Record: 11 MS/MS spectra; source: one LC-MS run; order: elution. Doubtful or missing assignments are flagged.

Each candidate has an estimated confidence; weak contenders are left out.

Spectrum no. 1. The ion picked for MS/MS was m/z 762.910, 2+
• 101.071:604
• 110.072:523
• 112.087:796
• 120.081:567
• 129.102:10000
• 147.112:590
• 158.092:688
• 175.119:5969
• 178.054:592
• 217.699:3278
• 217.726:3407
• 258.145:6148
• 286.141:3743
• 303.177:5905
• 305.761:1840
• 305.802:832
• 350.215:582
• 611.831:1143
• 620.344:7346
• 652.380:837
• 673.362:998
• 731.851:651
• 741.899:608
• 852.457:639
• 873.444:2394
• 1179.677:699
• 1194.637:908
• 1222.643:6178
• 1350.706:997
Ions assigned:
* 175.12 = y1
* 303.18 = y3
* 673.36 = y6
* 873.44 = y8
* 620.34 = y11++
* 286.14 = b2
* 652.38 = b5
* 852.46 = b7
* 1222.64 = b10
* 611.83 = b10++
* 1350.71 = b12
* 158.09 = y1-NH3
* 129.10 = a1
* 258.15 = a2
* 101.07 = imm(Q)
* 112.09 = imm(R-NH3)
Putative peptide: [Carbamidomethyl]-VEPLRAELQEGAR
P(correct): 0.25
Could also be: VE[Carbamidomethyl]PLRAELQEGAR, probability 0.15

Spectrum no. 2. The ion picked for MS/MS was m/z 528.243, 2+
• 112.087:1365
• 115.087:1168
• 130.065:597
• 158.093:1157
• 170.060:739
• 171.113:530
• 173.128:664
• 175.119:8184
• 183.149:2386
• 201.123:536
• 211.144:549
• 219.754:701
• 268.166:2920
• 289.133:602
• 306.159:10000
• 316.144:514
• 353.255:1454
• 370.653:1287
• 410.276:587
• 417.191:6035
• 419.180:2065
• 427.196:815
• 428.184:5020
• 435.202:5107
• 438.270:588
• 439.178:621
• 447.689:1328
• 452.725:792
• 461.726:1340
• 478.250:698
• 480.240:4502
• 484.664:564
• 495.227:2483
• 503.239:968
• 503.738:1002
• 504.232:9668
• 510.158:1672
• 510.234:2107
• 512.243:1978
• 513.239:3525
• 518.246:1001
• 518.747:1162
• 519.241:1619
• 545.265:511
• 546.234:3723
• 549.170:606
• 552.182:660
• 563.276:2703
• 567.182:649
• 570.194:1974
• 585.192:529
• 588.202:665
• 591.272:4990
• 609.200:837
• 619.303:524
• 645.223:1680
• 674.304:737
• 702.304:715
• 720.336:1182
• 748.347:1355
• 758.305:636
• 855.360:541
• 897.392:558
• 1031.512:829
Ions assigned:
* 175.12 = y1
* 306.16 = y2
* 435.20 = y3
* 588.20 = y4
* 645.22 = y5
* 758.31 = y6
* 855.36 = y7
* 428.18 = y7++
* 201.12 = b2
* 158.09 = y1-NH3
* 289.13 = y2-NH3
* 417.19 = y3-H2O
* 570.19 = y4-H2O
* 370.65 = y6-H2O++
* 419.18 = y7-H2O++
* 173.13 = a2
* 519.24 = precursor-H2O++
* 171.11 = internal-LG
* 183.15 = internal-PL-CO
* 211.14 = internal-PL
* 268.17 = internal-PLG
* 112.09 = imm(R-NH3)
Putative peptide: LSPLGEEMR with an aluminium ion in place of three protons (+23.958 Da) (unlocalised)
P(correct): 0.90

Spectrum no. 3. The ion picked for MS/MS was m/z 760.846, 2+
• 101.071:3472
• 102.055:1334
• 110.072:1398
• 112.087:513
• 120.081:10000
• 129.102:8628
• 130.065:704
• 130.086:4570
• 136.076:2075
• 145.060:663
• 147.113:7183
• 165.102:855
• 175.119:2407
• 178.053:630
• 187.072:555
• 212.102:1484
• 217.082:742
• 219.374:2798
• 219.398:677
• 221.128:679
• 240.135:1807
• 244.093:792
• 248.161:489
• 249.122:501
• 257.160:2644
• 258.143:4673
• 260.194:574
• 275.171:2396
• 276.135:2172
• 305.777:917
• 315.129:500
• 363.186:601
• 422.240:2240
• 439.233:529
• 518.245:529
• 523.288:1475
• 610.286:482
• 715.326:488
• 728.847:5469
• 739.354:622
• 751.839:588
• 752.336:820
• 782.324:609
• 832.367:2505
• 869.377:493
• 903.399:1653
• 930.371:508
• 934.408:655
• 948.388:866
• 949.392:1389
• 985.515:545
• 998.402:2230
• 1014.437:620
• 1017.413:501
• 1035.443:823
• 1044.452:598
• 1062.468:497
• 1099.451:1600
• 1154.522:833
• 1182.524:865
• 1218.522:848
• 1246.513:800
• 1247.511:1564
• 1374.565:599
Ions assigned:
* 147.11 = y1
* 275.17 = y2
* 422.24 = y3
* 523.29 = y4
* 739.35 = y6
* 782.32 = b5
* 998.40 = b7
* 1099.45 = b8
* 1246.51 = b9
* 1374.57 = b10
* 129.10 = y1-H2O
* 130.09 = y1-NH3
* 257.16 = y2-H2O
* 258.14 = y2-NH3
* 1218.52 = a9
* 751.84 = precursor-H2O++
* 752.34 = precursor-NH3++
* 101.07 = imm(Q)
* 102.06 = imm(E)
* 112.09 = imm(R-NH3)
* 120.08 = imm(F)
Putative peptide: MREW[Dioxidation]FSETFQK
P(correct): 0.50
Could also be: M[Dioxidation]REWFSETFQK, probability 0.40

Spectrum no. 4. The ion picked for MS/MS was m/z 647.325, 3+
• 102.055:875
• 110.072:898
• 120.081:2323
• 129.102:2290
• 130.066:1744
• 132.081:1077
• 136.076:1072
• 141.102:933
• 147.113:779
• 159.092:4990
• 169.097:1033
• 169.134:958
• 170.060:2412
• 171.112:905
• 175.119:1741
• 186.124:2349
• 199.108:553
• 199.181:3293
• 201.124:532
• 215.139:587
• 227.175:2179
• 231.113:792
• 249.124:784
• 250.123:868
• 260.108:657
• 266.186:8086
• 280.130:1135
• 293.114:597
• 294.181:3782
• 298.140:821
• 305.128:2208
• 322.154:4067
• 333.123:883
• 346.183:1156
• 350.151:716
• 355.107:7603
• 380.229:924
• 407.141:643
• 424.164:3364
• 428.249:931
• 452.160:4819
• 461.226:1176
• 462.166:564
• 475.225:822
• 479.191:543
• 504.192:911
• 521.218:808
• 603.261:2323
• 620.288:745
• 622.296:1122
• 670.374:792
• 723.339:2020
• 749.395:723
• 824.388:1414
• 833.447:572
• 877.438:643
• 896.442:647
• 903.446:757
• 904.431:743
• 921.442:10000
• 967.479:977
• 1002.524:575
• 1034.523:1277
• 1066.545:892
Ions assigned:
* 175.12 = y1
* 346.18 = y3
* 475.23 = y4
* 622.30 = y5
* 723.34 = y6
* 824.39 = y7
* 921.44 = y8
* 461.23 = y8++
* 1034.52 = y9
* 877.44 = y14++
* 350.15 = b2
* 479.19 = b3
* 322.15 = a2
* 428.25 = internal-IEK[Carbamidomethyl]
* 102.06 = imm(E)
* 120.08 = imm(F)
* 136.08 = imm(Y)
* 159.09 = imm(W)
Putative peptide: WYEIEK[Carbamidomethyl]IPTTFENGR
P(correct): 0.45
Could also be: WYEIE[Carbamidomethyl]KIPTTFENGR, probability 0.30

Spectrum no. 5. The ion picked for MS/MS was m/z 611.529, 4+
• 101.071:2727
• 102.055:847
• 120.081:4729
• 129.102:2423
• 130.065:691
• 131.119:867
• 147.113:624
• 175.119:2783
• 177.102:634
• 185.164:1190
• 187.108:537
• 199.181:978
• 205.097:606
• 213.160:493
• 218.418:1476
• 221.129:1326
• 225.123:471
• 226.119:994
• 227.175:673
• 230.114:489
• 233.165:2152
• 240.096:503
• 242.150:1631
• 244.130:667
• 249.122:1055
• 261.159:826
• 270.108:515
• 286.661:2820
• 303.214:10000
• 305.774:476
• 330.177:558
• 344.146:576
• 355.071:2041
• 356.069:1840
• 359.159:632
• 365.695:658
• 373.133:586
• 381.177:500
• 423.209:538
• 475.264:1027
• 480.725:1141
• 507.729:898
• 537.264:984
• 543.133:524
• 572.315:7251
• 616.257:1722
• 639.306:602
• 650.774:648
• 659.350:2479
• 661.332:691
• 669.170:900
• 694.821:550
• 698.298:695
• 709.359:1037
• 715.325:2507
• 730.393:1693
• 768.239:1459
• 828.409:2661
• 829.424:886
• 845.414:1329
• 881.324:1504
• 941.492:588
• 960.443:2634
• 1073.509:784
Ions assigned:
* 175.12 = y1
* 303.21 = y2
* 475.26 = y4
* 572.32 = y5
* 286.66 = y5++
* 659.35 = y6
* 330.18 = y6++
* 730.39 = y7
* 365.70 = y7++
* 845.41 = y8
* 423.21 = y8++
* 960.44 = y9
* 480.73 = y9++
* 1073.51 = y10
* 537.26 = y10++
* 661.33 = y12++
* 244.13 = b2
* 359.16 = b3
* 669.17 = b5
* 768.24 = b6
* 881.32 = b7
* 829.42 = y15-H2O++
* 226.12 = b2-H2O
* 185.16 = internal-VL-CO
* 199.18 = internal-LL-CO
* 213.16 = internal-VL
* 221.13 = internal-TF-CO
* 227.18 = internal-LL
* 230.11 = internal-QT
* 233.17 = internal-FL-CO
* 242.15 = internal-LQ
* 249.12 = internal-TF
* 261.16 = internal-FL
* 270.11 = internal-PGD
* 344.15 = internal-LDD
* 101.07 = imm(Q)
* 120.08 = imm(F)
Putative peptide: DKDQEVLLQTFLDDASPGDKR, carrying an iron(III) ion in place of three protons (+52.911 Da) at an undetermined site
P(correct): 0.90

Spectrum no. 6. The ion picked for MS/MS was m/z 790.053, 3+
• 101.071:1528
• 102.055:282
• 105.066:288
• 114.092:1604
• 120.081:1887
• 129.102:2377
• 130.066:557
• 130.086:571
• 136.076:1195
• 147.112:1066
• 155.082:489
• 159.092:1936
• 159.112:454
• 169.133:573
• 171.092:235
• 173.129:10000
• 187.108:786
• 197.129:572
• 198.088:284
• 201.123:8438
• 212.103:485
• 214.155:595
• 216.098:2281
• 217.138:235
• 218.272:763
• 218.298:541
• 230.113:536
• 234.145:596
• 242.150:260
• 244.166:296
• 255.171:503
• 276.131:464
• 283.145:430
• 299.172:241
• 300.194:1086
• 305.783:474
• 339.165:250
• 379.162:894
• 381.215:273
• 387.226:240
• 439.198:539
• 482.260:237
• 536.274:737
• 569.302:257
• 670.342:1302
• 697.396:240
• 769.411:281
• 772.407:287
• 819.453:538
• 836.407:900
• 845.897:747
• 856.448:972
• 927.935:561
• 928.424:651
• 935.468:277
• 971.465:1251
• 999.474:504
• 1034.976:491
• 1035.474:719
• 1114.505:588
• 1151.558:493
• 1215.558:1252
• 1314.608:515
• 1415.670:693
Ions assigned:
* 147.11 = y1
* 212.10 = y3++
* 536.27 = y4
* 836.41 = y7
* 999.47 = y8
* 1114.51 = y9
* 1215.56 = y10
* 1314.61 = y11
* 1415.67 = y12
* 845.90 = y14++
* 1034.98 = y17++
* 201.12 = b2
* 300.19 = b3
* 387.23 = b4
* 129.10 = y1-H2O
* 130.09 = y1-NH3
* 130.07 = y2-NH3++
* 1151.56 = y10-CH4SO
* 935.47 = b8-H2O
* 173.13 = a2
* 159.11 = internal-VS-CO
* 187.11 = internal-VS
* 198.09 = internal-SQ-H2O
* 216.10 = internal-SQ
* 230.11 = internal-QT
* 379.16 = internal-SQY
* 439.20 = internal-QYF
* 101.07 = imm(Q)
* 102.06 = imm(E)
* 120.08 = imm(F)
* 136.08 = imm(Y)
* 1035.47 = y17++ isotope
Putative peptide: SLVSQYFQTVTDYGKDLM[Oxidation]EK
P(correct): 0.99

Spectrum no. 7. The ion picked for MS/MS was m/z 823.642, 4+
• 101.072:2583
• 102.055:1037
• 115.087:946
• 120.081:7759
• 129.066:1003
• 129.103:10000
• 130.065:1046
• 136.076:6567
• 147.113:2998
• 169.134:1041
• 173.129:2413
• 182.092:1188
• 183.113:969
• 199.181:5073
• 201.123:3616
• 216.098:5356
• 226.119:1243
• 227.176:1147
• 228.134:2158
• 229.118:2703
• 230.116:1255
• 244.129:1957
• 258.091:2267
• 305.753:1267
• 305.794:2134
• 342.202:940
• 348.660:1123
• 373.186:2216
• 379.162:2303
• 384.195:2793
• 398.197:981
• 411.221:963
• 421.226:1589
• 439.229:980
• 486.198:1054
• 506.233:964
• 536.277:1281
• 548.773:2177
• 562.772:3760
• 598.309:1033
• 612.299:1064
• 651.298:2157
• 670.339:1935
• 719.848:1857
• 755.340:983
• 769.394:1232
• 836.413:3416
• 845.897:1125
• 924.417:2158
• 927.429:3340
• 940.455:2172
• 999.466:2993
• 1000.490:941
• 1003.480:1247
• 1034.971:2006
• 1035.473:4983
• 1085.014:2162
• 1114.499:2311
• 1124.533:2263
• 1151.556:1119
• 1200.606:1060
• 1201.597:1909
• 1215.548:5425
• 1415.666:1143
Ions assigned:
* 147.11 = y1
* 651.30 = y5
* 836.41 = y7
* 999.47 = y8
* 1114.50 = y9
* 1215.55 = y10
* 1415.67 = y12
* 845.90 = y14++
* 927.43 = y15++
* 1034.97 = y17++
* 439.23 = b4
* 536.28 = b5
* 348.66 = b6++
* 398.20 = b7++
* 924.42 = b8
* 506.23 = b9++
* 1124.53 = b10
* 562.77 = b10++
* 612.30 = b11++
* 719.85 = b13++
* 129.10 = y1-H2O
* 130.07 = y2-NH3++
* 1151.56 = y10-CH4SO
* 182.09 = b2-H2O
* 101.07 = a1
* 173.13 = internal-SL-CO
* 183.11 = internal-SL-H2O
* 201.12 = internal-SL
* 216.10 = internal-SQ
* 229.12 = internal-VE
* 244.13 = internal-KD
* 258.09 = internal-PC[Carbamidomethyl]
* 379.16 = internal-SQY
* 486.20 = internal-PC[Carbamidomethyl]VE
* 102.06 = imm(E)
* 120.08 = imm(F)
* 136.08 = imm(Y)
Putative peptide: QAKE[Dehydrated]PC[Carbamidomethyl]VESLVSQYFQTVTDYGKDLM[Oxidation]EK
P(correct): 0.65
Could also be: QAKEPC[Carbamidomethyl]VE[Dehydrated]SLVSQYFQTVTDYGKDLM[Oxidation]EK, probability 0.15; QAKEPC[Carbamidomethyl]VES[Dehydrated]LVSQYFQTVTDYGKDLM[Oxidation]EK, probability 0.05

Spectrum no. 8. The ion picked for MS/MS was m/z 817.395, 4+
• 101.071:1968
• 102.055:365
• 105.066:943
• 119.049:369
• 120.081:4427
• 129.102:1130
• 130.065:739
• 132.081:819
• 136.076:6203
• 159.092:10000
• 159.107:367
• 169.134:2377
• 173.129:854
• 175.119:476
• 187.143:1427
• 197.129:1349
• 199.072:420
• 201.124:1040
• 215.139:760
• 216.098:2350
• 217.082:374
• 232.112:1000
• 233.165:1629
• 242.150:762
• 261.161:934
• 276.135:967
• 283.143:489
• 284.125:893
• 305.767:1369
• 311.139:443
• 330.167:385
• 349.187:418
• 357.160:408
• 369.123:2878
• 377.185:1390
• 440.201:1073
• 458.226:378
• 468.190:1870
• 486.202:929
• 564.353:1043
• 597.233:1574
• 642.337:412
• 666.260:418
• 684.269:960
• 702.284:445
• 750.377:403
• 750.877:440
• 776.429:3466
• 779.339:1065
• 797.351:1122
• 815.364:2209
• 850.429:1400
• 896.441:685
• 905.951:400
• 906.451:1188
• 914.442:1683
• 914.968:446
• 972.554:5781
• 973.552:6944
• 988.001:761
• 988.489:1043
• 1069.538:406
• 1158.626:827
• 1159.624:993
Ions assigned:
* 642.34 = y10++
* 750.38 = y12++
* 850.43 = y14++
* 988.00 = y16++
* 1069.54 = y17++
* 486.20 = b4
* 702.28 = b6
* 815.36 = b7
* 914.44 = b8
* 129.10 = y1-H2O
* 905.95 = y15-NH3++
* 369.12 = b3-H2O
* 468.19 = b4-H2O
* 597.23 = b5-H2O
* 684.27 = b6-H2O
* 797.35 = b7-H2O
* 102.06 = a1
* 330.17 = internal-ESL
* 349.19 = internal-YGK
* 357.16 = internal-PC[Carbamidomethyl]V
* 377.19 = internal-FQT
* 101.07 = imm(Q)
* 120.08 = imm(F)
* 136.08 = imm(Y)
* 750.88 = y12++ isotope
Putative peptide: EPC[Carbamidomethyl]VESLVSQYFQTVTDYGKDLM[Oxidation]EK[Carbamidomethyl]VK
P(correct): 0.10
Could also be: EPC[Carbamidomethyl]VESLVSQYFQTVTDYGK[Carbamidomethyl]DLM[Oxidation]EKVK, probability 0.10; EPC[Carbamidomethyl]VESLVSQYFQTVTDYGKDLM[Oxidation]E[Carbamidomethyl]KVK, probability 0.10; EPC[Carbamidomethyl]VESLVSQYFQTVTDYGKD[Carbamidomethyl]LM[Oxidation]EKVK, probability 0.05

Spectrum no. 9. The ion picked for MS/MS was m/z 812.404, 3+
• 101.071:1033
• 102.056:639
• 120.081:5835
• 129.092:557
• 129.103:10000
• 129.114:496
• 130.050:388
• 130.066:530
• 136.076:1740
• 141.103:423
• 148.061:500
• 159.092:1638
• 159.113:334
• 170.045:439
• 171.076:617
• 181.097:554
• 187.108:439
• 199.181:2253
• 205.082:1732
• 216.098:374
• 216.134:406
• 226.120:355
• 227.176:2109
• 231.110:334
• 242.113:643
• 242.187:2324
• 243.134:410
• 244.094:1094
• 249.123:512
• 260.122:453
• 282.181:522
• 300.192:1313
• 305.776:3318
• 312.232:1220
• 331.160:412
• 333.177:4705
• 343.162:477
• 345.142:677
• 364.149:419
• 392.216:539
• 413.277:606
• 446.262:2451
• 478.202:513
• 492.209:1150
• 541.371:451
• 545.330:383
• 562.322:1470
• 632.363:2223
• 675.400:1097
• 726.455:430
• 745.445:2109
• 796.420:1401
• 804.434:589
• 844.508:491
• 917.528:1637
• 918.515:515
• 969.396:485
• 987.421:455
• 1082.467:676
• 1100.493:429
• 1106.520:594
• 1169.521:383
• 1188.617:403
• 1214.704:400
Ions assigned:
* 148.06 = y1
* 205.08 = y2
* 333.18 = y3
* 446.26 = y4
* 545.33 = y5
* 632.36 = y6
* 745.45 = y7
* 844.51 = y8
* 260.12 = b3
* 331.16 = b4
* 478.20 = b5
* 987.42 = b10
* 1100.49 = b11
* 130.05 = y1-H2O
* 171.08 = b2-H2O
* 242.11 = b3-H2O
* 969.40 = b10-H2O
* 282.18 = internal-VLS-H2O
* 300.19 = internal-VLS
* 343.16 = internal-DQV
* 345.14 = internal-TDQ
* 364.15 = internal-FTD
* 413.28 = internal-LSVL
* 492.21 = internal-FTDQ
* 101.07 = imm(Q)
* 102.06 = imm(E)
* 120.08 = imm(F)
* 136.08 = imm(Y)
Putative peptide: STAAM[Oxidation]STYTGIFTDQVLSVLKGE
P(correct): 0.99

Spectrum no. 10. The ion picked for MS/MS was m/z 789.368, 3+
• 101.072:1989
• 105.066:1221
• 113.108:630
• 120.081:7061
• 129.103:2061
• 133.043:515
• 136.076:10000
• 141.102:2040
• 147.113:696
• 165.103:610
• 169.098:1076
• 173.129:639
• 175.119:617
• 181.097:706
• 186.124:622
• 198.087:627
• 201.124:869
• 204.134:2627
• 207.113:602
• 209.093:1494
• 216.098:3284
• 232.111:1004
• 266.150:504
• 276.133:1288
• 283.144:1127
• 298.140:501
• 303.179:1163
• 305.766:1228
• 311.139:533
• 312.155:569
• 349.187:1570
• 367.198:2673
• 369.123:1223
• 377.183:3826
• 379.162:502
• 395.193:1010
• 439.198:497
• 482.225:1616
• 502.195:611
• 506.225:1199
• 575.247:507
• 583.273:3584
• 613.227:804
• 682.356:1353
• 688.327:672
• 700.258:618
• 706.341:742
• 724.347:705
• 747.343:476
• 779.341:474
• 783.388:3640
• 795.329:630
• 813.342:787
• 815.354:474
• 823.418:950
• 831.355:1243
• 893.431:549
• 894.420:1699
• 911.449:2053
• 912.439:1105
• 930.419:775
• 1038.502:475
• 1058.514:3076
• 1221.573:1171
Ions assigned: nothing assigned
Putative peptide: none found

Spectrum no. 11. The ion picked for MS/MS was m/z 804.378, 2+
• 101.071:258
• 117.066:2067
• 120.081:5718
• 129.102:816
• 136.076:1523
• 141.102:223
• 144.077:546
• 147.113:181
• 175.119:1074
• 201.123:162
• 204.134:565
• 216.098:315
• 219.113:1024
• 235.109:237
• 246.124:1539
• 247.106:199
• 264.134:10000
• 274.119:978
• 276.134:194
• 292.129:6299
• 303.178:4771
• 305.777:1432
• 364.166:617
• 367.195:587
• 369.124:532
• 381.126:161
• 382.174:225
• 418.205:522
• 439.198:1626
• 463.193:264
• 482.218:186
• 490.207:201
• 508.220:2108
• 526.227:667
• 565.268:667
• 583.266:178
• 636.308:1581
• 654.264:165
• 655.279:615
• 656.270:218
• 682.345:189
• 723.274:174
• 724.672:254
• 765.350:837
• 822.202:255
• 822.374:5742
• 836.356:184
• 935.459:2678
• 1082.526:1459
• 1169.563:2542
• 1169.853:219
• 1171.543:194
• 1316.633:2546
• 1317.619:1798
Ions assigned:
* 175.12 = y1
* 303.18 = y3
* 418.21 = y4
* 565.27 = y5
* 636.31 = y6
* 765.35 = y7
* 822.37 = y8
* 935.46 = y9
* 1082.53 = y10
* 1169.56 = y11
* 1316.63 = y12
* 292.13 = b2
* 439.20 = b3
* 526.23 = b4
* 274.12 = b2-H2O
* 508.22 = b4-H2O
* 655.28 = b5-H2O
* 117.07 = a1
* 264.13 = a2
* 219.11 = internal-AF
* 235.11 = internal-FS
* 364.17 = internal-FFS-H2O
* 382.17 = internal-FFS
* 120.08 = imm(F)
Putative peptide: [Carbamidomethyl]-SFFSFLGEAFDGAR
P(correct): 0.70

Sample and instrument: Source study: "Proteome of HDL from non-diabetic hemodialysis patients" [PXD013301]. Sample source (organism): Homo sapiens. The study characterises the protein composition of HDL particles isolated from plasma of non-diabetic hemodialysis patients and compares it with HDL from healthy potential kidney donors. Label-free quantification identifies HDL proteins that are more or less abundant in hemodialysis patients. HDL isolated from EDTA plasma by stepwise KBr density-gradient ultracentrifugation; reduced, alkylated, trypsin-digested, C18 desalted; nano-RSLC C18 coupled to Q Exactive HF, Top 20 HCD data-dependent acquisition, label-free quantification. Conditions of this sample: material: HDL from plasma; clinical group: healthy control (potential kidney donor). Protease: trypsin.